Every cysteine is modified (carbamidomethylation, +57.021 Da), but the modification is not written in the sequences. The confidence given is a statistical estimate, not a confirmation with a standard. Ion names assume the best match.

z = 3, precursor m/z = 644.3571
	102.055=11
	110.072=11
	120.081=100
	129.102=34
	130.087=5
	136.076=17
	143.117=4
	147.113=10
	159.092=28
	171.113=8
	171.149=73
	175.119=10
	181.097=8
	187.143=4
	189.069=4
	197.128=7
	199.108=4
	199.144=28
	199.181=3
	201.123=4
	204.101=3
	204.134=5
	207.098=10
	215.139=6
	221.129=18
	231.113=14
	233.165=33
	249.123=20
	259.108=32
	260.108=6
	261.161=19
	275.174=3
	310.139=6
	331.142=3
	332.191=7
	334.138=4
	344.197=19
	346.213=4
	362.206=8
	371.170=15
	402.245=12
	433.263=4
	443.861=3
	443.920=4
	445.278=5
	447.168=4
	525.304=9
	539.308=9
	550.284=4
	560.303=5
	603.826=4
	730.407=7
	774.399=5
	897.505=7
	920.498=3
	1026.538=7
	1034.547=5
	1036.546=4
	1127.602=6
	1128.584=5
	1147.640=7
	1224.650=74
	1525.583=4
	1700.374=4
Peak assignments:
147.113	y1 +K
525.304	y4 +YSK
897.505	y8
1127.602	y10 +TE
1224.650	y11 +P
199.144	b2 +VV
346.213	b3 +F
129.102	y1-18
130.087	y1-17
603.826	y11-18^2
171.149	a2
171.113	PT-28 internal
181.097	PT-18 internal
187.143	IT-28 internal
197.128	IT-18 internal
199.108	PT internal
215.139	IT internal
221.129	TF-28 internal
231.113	TF-18 internal
233.165	FI-28 internal
249.123	TF internal
261.161	FI internal
344.197	FIT-18 internal
362.206	FIT internal
102.055	immonium E
120.081	immonium F
136.076	immonium Y
Possible identities:
  VVFITFPTETGTIYSKK, very strong, 99%
Formula: C92H143N19O26; Monoisotopic mass: 1930.0452 Da; Explained intensity: 68%; Measured neutral mass: 1930.049 Da

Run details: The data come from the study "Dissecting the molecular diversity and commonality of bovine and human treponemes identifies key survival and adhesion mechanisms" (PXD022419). Sample details: material: cell pellet. The enzyme used for digestion was trypsin. The measurements were made on Q Exactive.